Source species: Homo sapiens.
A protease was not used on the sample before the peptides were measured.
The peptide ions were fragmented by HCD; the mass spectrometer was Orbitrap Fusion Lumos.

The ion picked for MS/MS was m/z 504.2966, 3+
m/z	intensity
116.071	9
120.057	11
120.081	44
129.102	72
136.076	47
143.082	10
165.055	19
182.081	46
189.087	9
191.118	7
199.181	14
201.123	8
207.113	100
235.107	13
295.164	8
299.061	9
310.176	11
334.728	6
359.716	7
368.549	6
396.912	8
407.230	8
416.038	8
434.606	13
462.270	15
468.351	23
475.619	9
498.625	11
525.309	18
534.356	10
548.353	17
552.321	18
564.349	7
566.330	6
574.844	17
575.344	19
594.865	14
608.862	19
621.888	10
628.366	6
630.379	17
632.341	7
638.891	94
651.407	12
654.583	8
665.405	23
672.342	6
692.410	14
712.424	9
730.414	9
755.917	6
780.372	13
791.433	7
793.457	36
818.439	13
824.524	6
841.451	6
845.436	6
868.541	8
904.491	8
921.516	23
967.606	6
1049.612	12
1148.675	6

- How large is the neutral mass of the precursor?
  The calculation (m/z − 1.00728) × 3 returns 1509.868 Da.

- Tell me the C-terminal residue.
  Tyrosine, Y.

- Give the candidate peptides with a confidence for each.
  SFKVKQTQRILY [99%]

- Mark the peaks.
  m/z 207.11: a2
m/z 638.89: y10^2
m/z 136.08: immonium Y
m/z 182.08: y1
m/z 120.08: immonium F
m/z 793.46: y6
m/z 921.52: y7
m/z 665.41: b11^2
m/z 608.86: b10^2
m/z 575.34: y9^2 iso1
m/z 525.31: y8^2
m/z 552.32: b9^2
m/z 574.84: y9^2
m/z 630.38: y10-NH3^2
m/z 462.27: b4
m/z 692.41: y5
m/z 235.11: b2
m/z 1049.61: y8
m/z 498.63: precursor-NH3^3
m/z 712.42: y11^2
m/z 295.16: y2
m/z 904.49: y7-NH3
m/z 359.72: b6^2
m/z 564.35: y4
m/z 566.33: y9-NH3^2
m/z 1148.68: y9

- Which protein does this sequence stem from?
  Glycine N-acyltransferase (GLYAT, Q6IB77), residues 123 to 134.